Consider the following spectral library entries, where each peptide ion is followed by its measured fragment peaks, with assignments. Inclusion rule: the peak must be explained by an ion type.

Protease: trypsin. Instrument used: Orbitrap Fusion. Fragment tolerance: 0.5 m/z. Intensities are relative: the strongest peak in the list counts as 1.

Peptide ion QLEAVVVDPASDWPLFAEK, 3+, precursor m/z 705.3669
(159.1, 0.94) immonium W
(347.1, 0.40) y3
(371.2, 0.38) b3
(442.1, 0.65) b4
(541.2, 0.63) b5
(631.2, 0.63) y11++
(640.3, 0.72) b6
(837.4, 0.40) y15++ or b8-NH3
(854.4, 0.82) b8
(890.4, 0.72) y7
(1005.3, 0.49) y8
(1092.4, 1.00) y9
(1093.5, 0.56) y9 13C
Estimated probability: 0.99